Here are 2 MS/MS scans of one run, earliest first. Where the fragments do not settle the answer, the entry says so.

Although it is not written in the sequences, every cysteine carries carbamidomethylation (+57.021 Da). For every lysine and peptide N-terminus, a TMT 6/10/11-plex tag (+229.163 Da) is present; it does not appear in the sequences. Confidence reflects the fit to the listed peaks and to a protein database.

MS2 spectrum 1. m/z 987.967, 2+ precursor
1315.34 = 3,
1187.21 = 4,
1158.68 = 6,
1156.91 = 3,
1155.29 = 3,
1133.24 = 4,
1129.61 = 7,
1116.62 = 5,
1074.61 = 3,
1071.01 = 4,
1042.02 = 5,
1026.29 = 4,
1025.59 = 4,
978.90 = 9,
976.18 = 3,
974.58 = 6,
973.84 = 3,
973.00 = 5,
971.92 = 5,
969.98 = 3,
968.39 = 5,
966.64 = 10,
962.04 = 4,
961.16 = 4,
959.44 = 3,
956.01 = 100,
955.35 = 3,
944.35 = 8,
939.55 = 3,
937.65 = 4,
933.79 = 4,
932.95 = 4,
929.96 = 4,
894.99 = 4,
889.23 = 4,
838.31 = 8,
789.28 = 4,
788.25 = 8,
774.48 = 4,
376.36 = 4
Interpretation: FDSNCITPGTEFMAR - 60%
Assigned peaks: 966.64 -> b6 | 978.90 -> precursor-H2O++

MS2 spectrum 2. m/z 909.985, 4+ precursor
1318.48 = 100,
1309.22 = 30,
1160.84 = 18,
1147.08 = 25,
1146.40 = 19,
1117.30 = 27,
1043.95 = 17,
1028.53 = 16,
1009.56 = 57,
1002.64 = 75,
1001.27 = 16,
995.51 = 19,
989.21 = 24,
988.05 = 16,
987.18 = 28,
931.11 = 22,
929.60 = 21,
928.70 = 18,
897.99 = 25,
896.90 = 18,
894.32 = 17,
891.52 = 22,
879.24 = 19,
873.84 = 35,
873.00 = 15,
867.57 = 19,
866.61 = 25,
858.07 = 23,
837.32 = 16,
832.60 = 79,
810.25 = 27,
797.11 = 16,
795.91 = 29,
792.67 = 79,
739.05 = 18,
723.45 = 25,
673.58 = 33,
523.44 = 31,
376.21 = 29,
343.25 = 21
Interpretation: LPPGPTPLPFVGNFLQLNTEQM(ox)YNSLM(ox)K - 90%
Protein: Cytochrome P450 2A4 (Cyp2a4, P15392); Species: Mus musculus
Assigned peaks: 343.25 -> b1 | 376.21 -> y1 | 523.44 -> y2 | 673.58 -> b11++ or b5-H2O | 723.45 -> y4 | 792.67 -> b6 | 832.60 -> b14++ | 837.32 -> y5 | 931.11 -> y13++ | 1002.64 -> b8 | 1009.56 -> b17++ | 1117.30 -> b19++ | 1146.40 -> y17++ | 1309.22 -> y20-H2O++ | 1318.48 -> y20++

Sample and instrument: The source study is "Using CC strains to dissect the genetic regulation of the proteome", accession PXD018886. Sample source (organism): Mus musculus. Liver proteomes from male and female mice of 58 Collaborative Cross inbred strains were profiled to study genetic and sex regulation of protein abundance and map protein QTLs. Samples were multiplexed in twelve TMT11plex sets with a pooled reference channel, each fractionated before LC-MS/MS. The sample: material: liver; strain: Collaborative Cross inbred strains (mixed); mixed: 10 Collaborative Cross mice of both sexes plus pooled reference channel. For digestion, trypsin was used. Instrument: Orbitrap Fusion Lumos, CID. Fragments were measured at unit resolution, so match them within 0.5 m/z.